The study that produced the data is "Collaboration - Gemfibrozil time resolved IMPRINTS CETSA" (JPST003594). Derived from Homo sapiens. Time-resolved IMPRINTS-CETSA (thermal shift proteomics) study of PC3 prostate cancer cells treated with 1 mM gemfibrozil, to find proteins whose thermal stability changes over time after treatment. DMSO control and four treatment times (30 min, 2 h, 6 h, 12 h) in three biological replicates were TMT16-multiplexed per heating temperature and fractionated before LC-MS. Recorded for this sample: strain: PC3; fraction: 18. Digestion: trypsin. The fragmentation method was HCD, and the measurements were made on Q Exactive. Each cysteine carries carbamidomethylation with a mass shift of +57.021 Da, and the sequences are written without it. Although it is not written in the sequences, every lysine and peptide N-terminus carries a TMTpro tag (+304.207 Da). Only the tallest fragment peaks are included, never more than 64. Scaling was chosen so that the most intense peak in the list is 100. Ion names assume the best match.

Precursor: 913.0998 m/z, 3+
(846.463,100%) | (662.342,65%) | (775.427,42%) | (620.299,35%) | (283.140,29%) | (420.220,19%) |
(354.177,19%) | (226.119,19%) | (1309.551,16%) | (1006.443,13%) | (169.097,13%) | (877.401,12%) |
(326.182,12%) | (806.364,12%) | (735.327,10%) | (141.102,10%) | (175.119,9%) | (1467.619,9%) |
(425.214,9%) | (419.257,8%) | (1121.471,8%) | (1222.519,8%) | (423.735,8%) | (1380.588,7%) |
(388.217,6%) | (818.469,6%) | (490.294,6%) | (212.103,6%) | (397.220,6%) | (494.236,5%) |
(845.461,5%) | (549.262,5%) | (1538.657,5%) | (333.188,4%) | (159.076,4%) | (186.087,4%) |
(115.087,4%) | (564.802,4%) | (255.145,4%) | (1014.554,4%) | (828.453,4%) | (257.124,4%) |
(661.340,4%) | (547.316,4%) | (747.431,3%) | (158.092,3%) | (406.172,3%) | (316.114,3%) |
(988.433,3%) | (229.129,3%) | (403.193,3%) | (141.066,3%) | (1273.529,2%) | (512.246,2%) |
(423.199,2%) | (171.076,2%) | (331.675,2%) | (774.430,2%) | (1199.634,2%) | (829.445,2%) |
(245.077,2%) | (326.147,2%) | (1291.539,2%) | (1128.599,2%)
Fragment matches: internal AS-H2O = 141.066, internal AP-CO = 141.102, y1-NH3 = 158.092, internal AS = 159.076, internal AP = 169.097, y1 = 175.119, internal AGG = 186.087, internal PAG = 226.119, internal DE = 245.077, internal AGGA = 257.124, internal PAGG = 283.140, internal DEA = 316.114, y3 = 333.188, internal PAGGA = 354.177, y4-NH3 = 403.193, b1 = 419.257, y4 = 420.220, internal PAGGAA = 425.214, b2 = 490.294, b3 = 547.316, y5 = 549.262, y6 = 620.299, b4 = 662.342, y7 = 735.327, a5 = 747.431, b5 = 775.427, y8 = 806.364, a6 = 818.469, b6-H2O = 828.453, b6-NH3 = 829.445, b6 = 846.463, y9 = 877.401, y10-H2O = 988.433, y10 = 1006.443, b8 = 1014.554, y11 = 1121.471, b10 = 1128.599, b11 = 1199.634, y12 = 1222.519, y13-H2O = 1291.539, y13 = 1309.551, y14 = 1380.588, y15 = 1467.619, y16 = 1538.657
Rank 1: NAGDLAPAGGAASASTDEAADAESGTR
P(correct): 0.99
Molecular formula: C103[13C]7H178N32[15N]2O47; Intensity explained: 87%; Backbone bonds with an ion: 23 of 26; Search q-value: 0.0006; Protein match: CDKN2A-interacting protein (CDKN2AIP, Q9NXV6); Location: 42-68; Taxon: Homo sapiens; Order not fixed by the main ion series: P7-A8, G25-T26